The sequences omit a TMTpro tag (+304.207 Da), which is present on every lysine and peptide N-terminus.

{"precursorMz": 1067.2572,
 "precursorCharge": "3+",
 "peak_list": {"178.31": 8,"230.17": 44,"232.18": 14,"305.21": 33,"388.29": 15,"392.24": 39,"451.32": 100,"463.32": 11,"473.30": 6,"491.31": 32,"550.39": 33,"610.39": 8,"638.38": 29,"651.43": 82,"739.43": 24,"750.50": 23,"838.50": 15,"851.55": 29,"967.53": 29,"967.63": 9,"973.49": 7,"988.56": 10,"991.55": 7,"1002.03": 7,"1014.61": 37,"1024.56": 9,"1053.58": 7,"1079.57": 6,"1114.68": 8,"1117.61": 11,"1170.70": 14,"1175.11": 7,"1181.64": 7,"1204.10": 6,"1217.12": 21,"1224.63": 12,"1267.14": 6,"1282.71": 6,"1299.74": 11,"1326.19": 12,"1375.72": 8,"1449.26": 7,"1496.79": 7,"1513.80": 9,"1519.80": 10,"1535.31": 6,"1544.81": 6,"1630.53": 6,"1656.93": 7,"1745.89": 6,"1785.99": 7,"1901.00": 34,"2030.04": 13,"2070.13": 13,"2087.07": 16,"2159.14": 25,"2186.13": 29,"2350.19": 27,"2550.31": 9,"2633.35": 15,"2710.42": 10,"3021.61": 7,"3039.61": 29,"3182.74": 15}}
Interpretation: SVFTVEGAEKEDEGVYTVTVK (0.99)
Formula: C125[13C]21H234N26[15N]6O46 | Theoretical neutral mass: 3198.7482 Da | Mass error: +0.5 ppm | Matched intensity: 67% | Backbone bonds with an ion: 19 of 20 | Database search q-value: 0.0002 | Protein: Myosin-binding protein C, cardiac-type (Mybpc3, O70468) | Taxon: Mus musculus | Observed mass: 3198.750 Da | Residues whose order the peaks leave open: A8-E9
Labelled peaks: 305.21: cleaved tag | 392.24: b1 | 451.32: y1 | 463.32: a2 | 473.30: b2-H2O | 491.31: b2 | 550.39: y2 | 610.39: a3 | 638.38: b3 | 651.43: y3 | 739.43: b4 | 750.50: y4 | 838.50: b5 | 851.55: y5 | 967.53: b6 | 988.56: y12++ | 1014.61: y6 | 1024.56: b7 | 1170.70: y8 | 1175.11: b16++ | 1181.64: y16++ | 1217.12: b17-NH3++ | 1224.63: b9 | 1282.71: y9-NH3 | 1299.74: y9 | 1656.93: b10 | 1785.99: b11 | 1901.00: b12 | 2030.04: b13 | 2087.07: b14 | 2186.13: b15 | 2633.35: b19-NH3

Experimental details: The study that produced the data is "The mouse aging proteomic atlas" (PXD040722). Derived from Mus musculus. Recorded for this sample: strain: C57BL/6J; genotype: wild type; mixed in run: ages 6, 15, 24 and 30 months. Protease: trypsin. The experiment used Orbitrap Fusion Lumos as its mass spectrometer.